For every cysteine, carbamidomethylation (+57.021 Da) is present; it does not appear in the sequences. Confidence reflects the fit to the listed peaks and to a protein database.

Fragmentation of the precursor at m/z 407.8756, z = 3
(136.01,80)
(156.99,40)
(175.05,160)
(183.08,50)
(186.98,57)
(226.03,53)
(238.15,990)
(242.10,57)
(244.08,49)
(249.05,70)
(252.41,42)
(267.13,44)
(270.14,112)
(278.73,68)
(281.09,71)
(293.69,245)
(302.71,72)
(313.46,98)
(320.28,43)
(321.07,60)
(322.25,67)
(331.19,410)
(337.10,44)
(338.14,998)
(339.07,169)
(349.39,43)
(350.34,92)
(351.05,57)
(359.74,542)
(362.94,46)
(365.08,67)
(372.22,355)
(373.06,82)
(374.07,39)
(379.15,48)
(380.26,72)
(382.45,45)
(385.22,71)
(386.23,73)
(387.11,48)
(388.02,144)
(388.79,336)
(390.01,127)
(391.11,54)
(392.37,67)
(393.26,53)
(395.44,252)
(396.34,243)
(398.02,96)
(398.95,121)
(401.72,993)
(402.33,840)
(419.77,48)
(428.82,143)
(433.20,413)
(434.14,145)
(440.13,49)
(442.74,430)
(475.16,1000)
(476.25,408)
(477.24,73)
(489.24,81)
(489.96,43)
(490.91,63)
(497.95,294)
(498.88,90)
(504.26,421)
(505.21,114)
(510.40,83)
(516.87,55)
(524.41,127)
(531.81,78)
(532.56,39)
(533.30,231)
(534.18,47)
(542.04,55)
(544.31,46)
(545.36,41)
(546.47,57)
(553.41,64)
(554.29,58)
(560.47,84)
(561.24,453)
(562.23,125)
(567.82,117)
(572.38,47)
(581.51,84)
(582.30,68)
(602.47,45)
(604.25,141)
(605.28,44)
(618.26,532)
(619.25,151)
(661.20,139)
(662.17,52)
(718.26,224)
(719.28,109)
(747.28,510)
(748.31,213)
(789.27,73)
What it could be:
#1 RIYAGGEHYR [99%]
Modifications: none; Molecular formula: C54H80N18O15; Theoretical neutral mass: 1220.6051 Da; Bond coverage: 9 of 9
Explained peaks: 136.01 -> immonium Y; 175.05 -> y1; 238.15 -> y3 2+; 242.10 -> a2; 270.14 -> b2; 281.09 -> b5 2+; 321.07 -> y2-NH3; 331.19 -> y5 2+; 338.14 -> y2; 359.74 -> y6 2+; 395.44 -> y7 2+; 401.72 -> precursor-H2O 3+; 433.20 -> b3; 434.14 -> b3 isotope; 442.74 -> b8 2+; 475.16 -> y3; 476.25 -> y3 isotope; 504.26 -> b4; 505.21 -> b4 isotope; 524.41 -> b9 2+ or y9-H2O 2+; 533.30 -> y9 2+; 561.24 -> b5; 562.23 -> b5 isotope; 604.25 -> y4; 605.28 -> y4 isotope; 618.26 -> b6; 619.25 -> b6 isotope; 661.20 -> y5; 662.17 -> y5 isotope; 718.26 -> y6; 719.28 -> y6 isotope; 747.28 -> b7; 748.31 -> b7 isotope; 789.27 -> y7

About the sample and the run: Synthetic tryptic peptides representing human proteins were made in pools of about 1,000 peptides and measured by LC-MS/MS. Runs differ by peptide pool and by fragmentation method (HCD, CID, ETD, EThCD), to build a spectral library for deep-learning spectrum prediction. Conditions of this sample: run type: standard; material: synthetic tryptic peptide pool. The spectra come from Orbitrap Fusion ETD, and fragmentation was by CID. Fragment m/z values are accurate only to about 0.5. The sample consists of synthetic peptides.